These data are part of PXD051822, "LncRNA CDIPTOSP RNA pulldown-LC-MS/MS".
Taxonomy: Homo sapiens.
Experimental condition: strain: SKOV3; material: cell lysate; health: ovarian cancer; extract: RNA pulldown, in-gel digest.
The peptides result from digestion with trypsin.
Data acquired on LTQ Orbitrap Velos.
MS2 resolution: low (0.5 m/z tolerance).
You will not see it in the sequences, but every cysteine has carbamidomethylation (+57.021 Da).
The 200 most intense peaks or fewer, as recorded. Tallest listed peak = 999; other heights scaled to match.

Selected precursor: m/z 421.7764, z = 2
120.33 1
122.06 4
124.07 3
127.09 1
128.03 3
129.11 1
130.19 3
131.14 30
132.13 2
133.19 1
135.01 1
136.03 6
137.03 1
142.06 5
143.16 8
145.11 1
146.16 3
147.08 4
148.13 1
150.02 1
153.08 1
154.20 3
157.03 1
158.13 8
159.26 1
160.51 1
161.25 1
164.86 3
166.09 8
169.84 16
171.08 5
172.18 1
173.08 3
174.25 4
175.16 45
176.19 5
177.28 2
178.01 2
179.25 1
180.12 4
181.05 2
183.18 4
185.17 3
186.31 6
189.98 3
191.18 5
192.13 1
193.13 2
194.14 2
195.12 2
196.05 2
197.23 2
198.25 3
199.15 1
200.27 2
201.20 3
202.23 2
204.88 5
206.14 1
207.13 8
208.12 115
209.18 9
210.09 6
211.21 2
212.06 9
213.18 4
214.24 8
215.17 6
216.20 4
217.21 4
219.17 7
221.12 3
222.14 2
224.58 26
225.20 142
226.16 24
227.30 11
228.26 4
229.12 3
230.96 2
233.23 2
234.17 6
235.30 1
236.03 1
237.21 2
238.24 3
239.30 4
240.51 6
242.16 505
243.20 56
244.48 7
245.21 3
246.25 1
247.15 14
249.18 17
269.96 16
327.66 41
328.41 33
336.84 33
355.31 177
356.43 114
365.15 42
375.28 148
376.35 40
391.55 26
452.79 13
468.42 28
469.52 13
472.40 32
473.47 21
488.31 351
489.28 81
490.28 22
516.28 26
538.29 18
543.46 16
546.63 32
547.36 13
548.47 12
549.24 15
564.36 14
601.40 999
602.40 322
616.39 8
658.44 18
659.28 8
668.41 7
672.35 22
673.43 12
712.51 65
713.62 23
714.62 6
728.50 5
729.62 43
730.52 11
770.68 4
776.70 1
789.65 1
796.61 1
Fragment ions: 175.16 y1+ +R, 375.28 y3+ +SL, 488.31 y4+ +L, 601.40 y5+ +I, 729.62 y6+ +Q, 242.16 b2+ +LQ, 355.31 b3+ +I, 468.42 b4+ +L, 712.51 y6-NH3+, 225.20 b2-NH3+, 376.35 y3+ M+1, 489.28 y4+ M+1, 602.40 y5+ M+1, 713.62 y6-NH3+ M+1, 730.52 y6+ M+1
Proposed sequence: LQILSLR
Estimated confidence: 80%